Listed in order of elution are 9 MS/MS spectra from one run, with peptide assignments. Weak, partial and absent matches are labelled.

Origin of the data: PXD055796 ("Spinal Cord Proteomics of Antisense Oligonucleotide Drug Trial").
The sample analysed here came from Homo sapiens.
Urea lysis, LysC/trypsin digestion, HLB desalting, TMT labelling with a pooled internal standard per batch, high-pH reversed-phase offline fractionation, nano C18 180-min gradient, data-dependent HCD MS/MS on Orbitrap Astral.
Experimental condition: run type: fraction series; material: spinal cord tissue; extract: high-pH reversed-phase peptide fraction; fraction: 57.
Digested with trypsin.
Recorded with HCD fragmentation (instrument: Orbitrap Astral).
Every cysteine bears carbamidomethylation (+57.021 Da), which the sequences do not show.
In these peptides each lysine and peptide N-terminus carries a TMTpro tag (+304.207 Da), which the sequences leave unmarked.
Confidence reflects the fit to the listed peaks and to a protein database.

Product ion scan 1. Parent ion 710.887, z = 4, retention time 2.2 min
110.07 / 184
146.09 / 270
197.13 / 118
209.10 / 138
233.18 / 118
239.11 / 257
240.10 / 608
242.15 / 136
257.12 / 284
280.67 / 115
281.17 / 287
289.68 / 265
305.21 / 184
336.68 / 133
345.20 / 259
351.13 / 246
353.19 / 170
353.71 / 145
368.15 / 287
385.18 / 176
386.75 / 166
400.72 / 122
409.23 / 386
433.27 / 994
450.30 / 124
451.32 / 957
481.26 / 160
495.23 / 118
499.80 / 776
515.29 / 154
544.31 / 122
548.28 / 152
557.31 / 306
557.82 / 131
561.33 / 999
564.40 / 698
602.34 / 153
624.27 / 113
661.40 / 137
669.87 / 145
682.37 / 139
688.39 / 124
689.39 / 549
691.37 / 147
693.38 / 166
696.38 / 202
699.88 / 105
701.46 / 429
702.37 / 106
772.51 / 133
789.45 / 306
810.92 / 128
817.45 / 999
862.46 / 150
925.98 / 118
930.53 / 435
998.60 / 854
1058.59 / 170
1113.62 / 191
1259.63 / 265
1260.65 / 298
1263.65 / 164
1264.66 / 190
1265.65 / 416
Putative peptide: QQQQLQQQQQ[+0.9840]RDPEAHIK
Certainty: possible
Other contenders: QQQQLQQQQQRDPEAHIK at M+1 (unlikely); QQQQLQQQQ[+0.9840]QRDPEAHIK (unlikely); QQQQLQQQ[+0.9840]QQRDPEAHIK (unlikely)
Observed mass: 2839.519 Da
Interpreted peaks, taking the likeliest candidate:
| m/z | ion |
|---|---|
| 451.32 | y1 |
| 564.40 | y2 |
| 701.46 | y3 |
| 772.51 | y4 |
| 386.75 | y4^2+ |
| 998.60 | y6 |
| 499.80 | y6^2+ |
| 1113.62 | y7 |
| 557.31 | y7^2+ |
| 699.88 | y9^2+ |
| 433.27 | b1 |
| 561.33 | b2 |
| 689.39 | b3 |
| 817.45 | b4 |
| 930.53 | b5 |
| 1058.59 | b6 |
| 691.37 | y9-NH3^2+ |
| 544.31 | b2-NH3 |
| 661.40 | a3 |
| 789.45 | a4 |
| 209.10 | int(AH) |
| 242.15 | int(QL) |
| 257.12 | int(QQ) |
| 385.18 | int(QQQ) |
| 548.28 | int(PEAHI) |
| 110.07 | imm H |
| 305.21 | tag ion |

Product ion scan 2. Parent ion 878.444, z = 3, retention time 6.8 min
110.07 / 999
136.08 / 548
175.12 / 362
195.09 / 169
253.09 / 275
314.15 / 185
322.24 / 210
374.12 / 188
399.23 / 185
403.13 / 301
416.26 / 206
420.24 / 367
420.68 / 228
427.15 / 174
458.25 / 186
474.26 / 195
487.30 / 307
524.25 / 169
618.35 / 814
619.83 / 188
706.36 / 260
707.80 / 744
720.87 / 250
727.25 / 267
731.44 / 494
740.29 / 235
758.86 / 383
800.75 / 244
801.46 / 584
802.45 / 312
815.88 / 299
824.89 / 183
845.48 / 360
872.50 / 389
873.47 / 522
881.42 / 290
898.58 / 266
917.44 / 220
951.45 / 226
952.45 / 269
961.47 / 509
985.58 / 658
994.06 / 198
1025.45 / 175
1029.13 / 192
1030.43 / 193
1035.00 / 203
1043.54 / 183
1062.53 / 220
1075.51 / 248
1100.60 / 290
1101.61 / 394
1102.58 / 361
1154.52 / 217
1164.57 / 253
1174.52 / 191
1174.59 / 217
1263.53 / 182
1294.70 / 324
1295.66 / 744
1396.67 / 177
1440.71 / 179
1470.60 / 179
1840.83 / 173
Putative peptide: NQALNTDN[+0.9840]YGHDLASVQALQR
Certainty: possible
Observed mass: 2632.310 Da
Interpreted peaks:
| m/z | ion |
|---|---|
| 175.12 | y1 |
| 416.26 | y3 |
| 487.30 | y4 |
| 801.46 | y7 |
| 872.50 | y8 |
| 985.58 | y9 |
| 1100.60 | y10 |
| 1294.70 | y12 |
| 618.35 | b3 |
| 731.44 | b4 |
| 845.48 | b5 |
| 1396.67 | b10 |
| 824.89 | b12^2+ |
| 881.42 | b13^2+ |
| 399.23 | y3-NH3 |
| 1440.71 | y13-NH3 |
| 720.87 | y13-NH3^2+ |
| 1035.00 | y19-H2O^2+ |
| 1043.54 | b7-H2O |
| 758.86 | b11-NH3^2+ |
| 815.88 | b12-H2O^2+ |
| 951.45 | b15-H2O^2+ |
| 195.09 | int(GH) |
| 253.09 | int(HD) |
| 110.07 | imm H |
| 136.08 | imm Y |
| 1101.61 | y10 isotope |

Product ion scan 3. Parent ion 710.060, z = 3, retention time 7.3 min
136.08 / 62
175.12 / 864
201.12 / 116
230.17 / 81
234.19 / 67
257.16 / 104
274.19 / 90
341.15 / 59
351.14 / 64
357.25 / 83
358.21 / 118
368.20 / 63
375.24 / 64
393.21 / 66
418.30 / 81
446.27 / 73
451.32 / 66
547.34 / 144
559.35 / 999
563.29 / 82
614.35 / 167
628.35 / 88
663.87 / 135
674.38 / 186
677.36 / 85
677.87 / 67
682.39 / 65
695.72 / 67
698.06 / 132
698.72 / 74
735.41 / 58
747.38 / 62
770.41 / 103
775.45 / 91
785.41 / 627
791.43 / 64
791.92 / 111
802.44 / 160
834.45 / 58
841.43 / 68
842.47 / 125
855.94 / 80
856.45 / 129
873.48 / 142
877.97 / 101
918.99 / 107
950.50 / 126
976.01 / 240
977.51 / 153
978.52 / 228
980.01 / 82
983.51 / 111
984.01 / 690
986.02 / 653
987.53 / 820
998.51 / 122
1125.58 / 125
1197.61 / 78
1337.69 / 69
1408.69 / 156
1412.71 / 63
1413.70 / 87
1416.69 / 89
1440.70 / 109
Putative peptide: LEVERD[-18.0106]NLAQDLATVR
Certainty: probable
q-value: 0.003 | Observed mass: 2127.158 Da
Interpreted peaks:
| m/z | ion |
|---|---|
| 175.12 | y1 |
| 274.19 | y2 |
| 375.24 | y3 |
| 446.27 | y4 |
| 559.35 | y5 |
| 674.38 | y6 |
| 802.44 | y7 |
| 873.48 | y8 |
| 1197.61 | y11 |
| 677.36 | y12^2+ |
| 791.43 | y14^2+ |
| 855.94 | y15^2+ |
| 418.30 | b1 |
| 547.34 | b2 |
| 775.45 | b4 |
| 628.35 | b8^2+ |
| 663.87 | b9^2+ |
| 785.41 | b11^2+ |
| 977.51 | b15^2+ |
| 257.16 | y2-NH3 |
| 358.21 | y3-NH3 |
| 393.21 | y7-NH3^2+ |
| 856.45 | y8-NH3 |
| 1125.58 | b7-NH3 |
| 563.29 | b7-NH3^2+ |
| 918.99 | b14-H2O^2+ |
| 201.12 | int(TV) |

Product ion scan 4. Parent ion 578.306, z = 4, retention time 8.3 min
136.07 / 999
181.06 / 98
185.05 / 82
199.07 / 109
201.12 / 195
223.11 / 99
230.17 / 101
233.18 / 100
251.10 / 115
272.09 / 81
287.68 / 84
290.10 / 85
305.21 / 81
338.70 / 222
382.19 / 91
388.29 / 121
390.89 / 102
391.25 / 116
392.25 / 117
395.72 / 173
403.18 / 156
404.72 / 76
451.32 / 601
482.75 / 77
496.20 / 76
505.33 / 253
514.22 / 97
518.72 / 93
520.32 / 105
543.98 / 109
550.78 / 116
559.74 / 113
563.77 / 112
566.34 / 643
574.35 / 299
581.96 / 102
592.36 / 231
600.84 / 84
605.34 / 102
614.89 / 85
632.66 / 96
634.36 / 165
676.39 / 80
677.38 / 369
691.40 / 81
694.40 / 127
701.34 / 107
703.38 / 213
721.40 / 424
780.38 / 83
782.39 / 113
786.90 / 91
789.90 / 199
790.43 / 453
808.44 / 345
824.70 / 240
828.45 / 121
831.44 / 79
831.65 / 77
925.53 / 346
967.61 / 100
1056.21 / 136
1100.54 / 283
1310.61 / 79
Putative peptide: SLSESYELSSDLQDK at M+1
Certainty: confident
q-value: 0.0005 | Observed mass: 2309.195 Da (M+1 peak)
Interpreted peaks:
| m/z | ion |
|---|---|
| 451.32 | y1 |
| 566.34 | y2 |
| 694.40 | y3 |
| 605.34 | y8^2+ |
| 392.25 | b1 |
| 505.33 | b2 |
| 592.36 | b3 |
| 721.40 | b4 |
| 808.44 | b5 |
| 1100.54 | b7 |
| 676.39 | y3-H2O |
| 677.38 | y3-NH3 |
| 338.70 | y3-H2O^2+ |
| 574.35 | b3-H2O |
| 790.43 | b5-H2O |
| 201.12 | int(LS) |
| 223.11 | int(SY-CO) |
| 251.10 | int(SY) |
| 272.09 | int(SSD-H2O) |
| 290.10 | int(SSD) |
| 403.18 | int(LSSD) |
| 136.07 | imm Y |
| 305.21 | tag ion |

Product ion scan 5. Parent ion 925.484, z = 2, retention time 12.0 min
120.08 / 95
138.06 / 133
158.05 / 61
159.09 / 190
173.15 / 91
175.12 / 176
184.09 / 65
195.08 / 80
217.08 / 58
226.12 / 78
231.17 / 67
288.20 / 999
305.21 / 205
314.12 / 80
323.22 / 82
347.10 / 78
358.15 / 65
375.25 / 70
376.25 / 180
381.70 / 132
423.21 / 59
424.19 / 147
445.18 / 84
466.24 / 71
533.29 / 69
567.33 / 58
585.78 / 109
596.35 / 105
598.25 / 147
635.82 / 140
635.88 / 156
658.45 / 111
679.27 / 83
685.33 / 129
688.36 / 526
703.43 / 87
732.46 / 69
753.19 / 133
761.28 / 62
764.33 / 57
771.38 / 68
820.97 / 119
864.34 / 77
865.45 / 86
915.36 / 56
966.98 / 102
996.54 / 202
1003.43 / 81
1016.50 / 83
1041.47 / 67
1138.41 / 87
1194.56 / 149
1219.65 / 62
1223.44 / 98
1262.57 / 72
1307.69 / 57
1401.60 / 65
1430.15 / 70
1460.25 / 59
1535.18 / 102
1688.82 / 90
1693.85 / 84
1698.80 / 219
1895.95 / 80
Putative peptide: ALVDMVNDGVEDLR
Certainty: confident
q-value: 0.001 | Observed mass: 1848.953 Da | Termini: one end was not made by the enzyme
Interpreted peaks:
| m/z | ion |
|---|---|
| 175.12 | y1 |
| 288.20 | y2 |
| 688.36 | y6 |
| 1016.50 | y9 |
| 1262.57 | y11 |
| 376.25 | b1 |
| 703.43 | b4 |
| 1219.65 | b9 |
| 305.21 | tag ion |

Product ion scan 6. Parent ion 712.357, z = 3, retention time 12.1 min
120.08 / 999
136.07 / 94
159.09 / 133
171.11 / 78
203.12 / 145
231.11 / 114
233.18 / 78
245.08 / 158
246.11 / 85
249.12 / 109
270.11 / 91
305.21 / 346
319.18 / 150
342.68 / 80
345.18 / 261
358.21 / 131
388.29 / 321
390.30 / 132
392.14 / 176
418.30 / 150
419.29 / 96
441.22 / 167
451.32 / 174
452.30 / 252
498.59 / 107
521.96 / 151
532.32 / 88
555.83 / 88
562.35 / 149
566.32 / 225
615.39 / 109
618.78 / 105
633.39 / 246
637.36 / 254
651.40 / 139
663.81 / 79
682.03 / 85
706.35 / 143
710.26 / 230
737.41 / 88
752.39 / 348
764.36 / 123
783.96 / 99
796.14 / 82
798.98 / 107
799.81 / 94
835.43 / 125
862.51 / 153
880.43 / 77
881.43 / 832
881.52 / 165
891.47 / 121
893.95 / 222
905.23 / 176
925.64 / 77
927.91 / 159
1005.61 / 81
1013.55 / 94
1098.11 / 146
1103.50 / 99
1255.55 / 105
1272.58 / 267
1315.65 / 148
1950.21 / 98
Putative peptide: FNADEFEDMVAE[-18.0106]K
Certainty: probable
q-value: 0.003 | Observed mass: 2134.049 Da
Interpreted peaks:
| m/z | ion |
|---|---|
| 451.32 | y1 |
| 562.35 | y2 |
| 633.39 | y3 |
| 566.32 | b2 |
| 637.36 | b3 |
| 752.39 | b4 |
| 881.43 | b5 |
| 1272.58 | b8 |
| 615.39 | y3-H2O |
| 1255.55 | b8-NH3 |
| 706.35 | precursor-H2O^3+ |
| 392.14 | int(DEF) |
| 120.08 | imm F |
| 305.21 | tag ion |

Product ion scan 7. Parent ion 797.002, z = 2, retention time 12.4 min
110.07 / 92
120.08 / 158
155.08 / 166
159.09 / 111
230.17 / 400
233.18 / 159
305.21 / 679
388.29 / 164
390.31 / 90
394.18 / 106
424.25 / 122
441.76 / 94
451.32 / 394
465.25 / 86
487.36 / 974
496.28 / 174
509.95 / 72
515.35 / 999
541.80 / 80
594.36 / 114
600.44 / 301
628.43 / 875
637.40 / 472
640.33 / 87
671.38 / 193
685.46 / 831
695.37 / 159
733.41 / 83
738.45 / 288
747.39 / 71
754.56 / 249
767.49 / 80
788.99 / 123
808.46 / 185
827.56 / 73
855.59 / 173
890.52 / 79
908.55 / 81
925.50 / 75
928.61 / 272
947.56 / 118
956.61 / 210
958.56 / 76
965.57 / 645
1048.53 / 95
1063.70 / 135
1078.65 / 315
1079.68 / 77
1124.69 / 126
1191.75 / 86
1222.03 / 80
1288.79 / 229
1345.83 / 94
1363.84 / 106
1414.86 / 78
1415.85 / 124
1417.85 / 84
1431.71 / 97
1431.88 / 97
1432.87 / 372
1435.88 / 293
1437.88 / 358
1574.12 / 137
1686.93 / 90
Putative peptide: PLIGLGTWK
Certainty: possible
Other contenders: PILGLGTWK (possible)
Observed mass: 1591.989 Da
Interpreted peaks, taking the likeliest candidate:
| m/z | ion |
|---|---|
| 451.32 | y1 |
| 637.40 | y2 |
| 738.45 | y3 |
| 908.55 | y5 |
| 965.57 | y6 |
| 1078.65 | y7 |
| 1191.75 | y8 |
| 515.35 | b2 |
| 628.43 | b3 |
| 685.46 | b4 |
| 956.61 | b7 |
| 947.56 | y6-H2O |
| 1124.69 | b8-H2O |
| 487.36 | a2 |
| 600.44 | a3 |
| 928.61 | a7 |
| 159.09 | imm W |
| 305.21 | tag ion |

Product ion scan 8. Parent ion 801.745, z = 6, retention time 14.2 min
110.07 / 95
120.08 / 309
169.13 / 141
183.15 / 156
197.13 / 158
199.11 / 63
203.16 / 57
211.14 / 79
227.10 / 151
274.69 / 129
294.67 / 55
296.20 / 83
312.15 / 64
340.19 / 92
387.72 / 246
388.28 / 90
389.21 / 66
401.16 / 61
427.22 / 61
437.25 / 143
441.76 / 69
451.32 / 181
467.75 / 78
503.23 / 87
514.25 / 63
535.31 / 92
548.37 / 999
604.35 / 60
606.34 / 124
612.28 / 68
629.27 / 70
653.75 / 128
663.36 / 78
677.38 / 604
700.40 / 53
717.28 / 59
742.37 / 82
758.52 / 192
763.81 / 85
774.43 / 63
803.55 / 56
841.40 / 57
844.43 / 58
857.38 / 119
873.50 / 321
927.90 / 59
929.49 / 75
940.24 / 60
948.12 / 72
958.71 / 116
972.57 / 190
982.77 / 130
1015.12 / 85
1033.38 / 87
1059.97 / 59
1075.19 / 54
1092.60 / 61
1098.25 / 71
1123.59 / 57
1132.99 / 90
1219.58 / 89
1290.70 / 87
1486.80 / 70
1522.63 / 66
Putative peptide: ETAAPVVPELSSDIDSSNFDDIEDDKGDVETFPIPK at M+1
Certainty: probable
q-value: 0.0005 | Observed mass: 4804.426 Da (M+1 peak)
Interpreted peaks:
| m/z | ion |
|---|---|
| 451.32 | y1 |
| 548.37 | y2 |
| 274.69 | y2^2+ |
| 758.52 | y4 |
| 535.31 | b2 |
| 606.34 | b3 |
| 677.38 | b4 |
| 774.43 | b5 |
| 873.50 | b6 |
| 972.57 | b7 |
| 169.13 | int(PV-CO) |
| 183.15 | int(PI-CO) |
| 197.13 | int(PV) |
| 199.11 | int(PE-CO) |
| 211.14 | int(PI) |
| 227.10 | int(PE) |
| 296.20 | int(PVV) |
| 340.19 | int(PEL) |
| 427.22 | int(PELS) |
| 663.36 | int(DDK) |
| 120.08 | imm F |

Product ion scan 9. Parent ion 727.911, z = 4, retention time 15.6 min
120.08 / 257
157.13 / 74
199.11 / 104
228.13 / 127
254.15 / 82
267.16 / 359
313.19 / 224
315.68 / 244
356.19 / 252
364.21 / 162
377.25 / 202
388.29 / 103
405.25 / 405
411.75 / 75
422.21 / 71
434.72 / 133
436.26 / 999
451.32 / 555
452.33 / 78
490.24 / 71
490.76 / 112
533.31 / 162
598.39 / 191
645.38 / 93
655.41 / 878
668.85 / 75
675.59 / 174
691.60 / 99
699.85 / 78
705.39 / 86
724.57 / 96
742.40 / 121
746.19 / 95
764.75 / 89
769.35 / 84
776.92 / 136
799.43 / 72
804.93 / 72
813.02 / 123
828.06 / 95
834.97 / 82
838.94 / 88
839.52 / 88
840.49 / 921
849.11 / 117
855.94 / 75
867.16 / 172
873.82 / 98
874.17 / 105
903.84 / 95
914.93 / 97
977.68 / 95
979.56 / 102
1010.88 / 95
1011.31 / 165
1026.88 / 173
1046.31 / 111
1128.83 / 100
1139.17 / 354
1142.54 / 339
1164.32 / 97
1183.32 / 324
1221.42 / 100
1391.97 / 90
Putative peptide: MPPPLPTRVDFSLAGALN[+0.9840]AGFK
Certainty: likely
Observed mass: 2907.615 Da
Interpreted peaks:
| m/z | ion |
|---|---|
| 451.32 | y1 |
| 598.39 | y2 |
| 655.41 | y3 |
| 436.26 | b1 |
| 533.31 | b2 |
| 840.49 | b5 |
| 742.40 | y12-NH3^2+ |
| 799.43 | y13-H2O^2+ |
| 313.19 | int(LAGA) |
| 405.25 | int(PPPL) |
| 120.08 | imm F |